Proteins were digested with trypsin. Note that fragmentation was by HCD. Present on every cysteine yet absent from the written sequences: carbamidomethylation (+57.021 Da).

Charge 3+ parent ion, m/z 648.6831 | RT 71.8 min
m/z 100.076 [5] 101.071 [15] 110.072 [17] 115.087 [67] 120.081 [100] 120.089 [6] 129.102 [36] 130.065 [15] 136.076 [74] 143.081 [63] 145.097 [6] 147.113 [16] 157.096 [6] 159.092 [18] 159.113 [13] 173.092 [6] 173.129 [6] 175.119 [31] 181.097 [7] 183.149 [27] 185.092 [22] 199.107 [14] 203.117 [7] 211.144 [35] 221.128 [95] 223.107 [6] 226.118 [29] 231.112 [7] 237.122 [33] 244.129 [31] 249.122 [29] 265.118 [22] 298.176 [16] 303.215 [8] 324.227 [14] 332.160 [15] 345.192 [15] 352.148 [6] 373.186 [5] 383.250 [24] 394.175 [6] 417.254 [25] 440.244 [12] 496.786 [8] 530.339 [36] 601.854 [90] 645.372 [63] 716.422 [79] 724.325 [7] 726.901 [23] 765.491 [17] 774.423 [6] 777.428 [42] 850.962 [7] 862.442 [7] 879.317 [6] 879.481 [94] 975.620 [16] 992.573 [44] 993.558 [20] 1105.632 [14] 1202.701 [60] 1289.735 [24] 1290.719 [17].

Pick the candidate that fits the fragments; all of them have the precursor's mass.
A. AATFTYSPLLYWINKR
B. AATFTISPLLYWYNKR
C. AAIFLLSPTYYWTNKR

Answer A: AATFTYSPLLYWINKR. Matched b and y ions stand at 18 for A, 8 for B and 5 for C.

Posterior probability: 99%
Annotated peaks:
- 115.087: a_2
- 120.081: imm F
- 136.076: imm Y
- 143.081: b_2
- 145.097: int AT-CO
- 157.096: int SP-CO
- 159.092: imm W
- 173.092: int AT
- 175.119: y_1
- 183.149: int PL-CO
- 185.092: int SP
- 211.144: int PL
- 221.128: int TF-CO
- 226.118: b_3-H2O
- 231.112: int TF-H2O
- 237.122: int TY-CO
- 244.129: b_3
- 249.122: int TF
- 265.118: int TY
- 298.176: int SPL
- 303.215: y_2
- 324.227: int PLL
- 352.148: int TYS
- 373.186: b_4-H2O
- 417.254: y_3
- 440.244: y_6^2+
- 496.786: y_7^2+
- 530.339: y_4
- 601.854: y_9^2+
- 645.372: y_10^2+
- 716.422: y_5
- 724.325: b_7-H2O
- 726.901: y_11^2+
- 777.428: y_12^2+
- 850.962: y_13^2+
- 879.481: y_6
- 992.573: y_7
- 1202.701: y_9
- 1289.735: y_10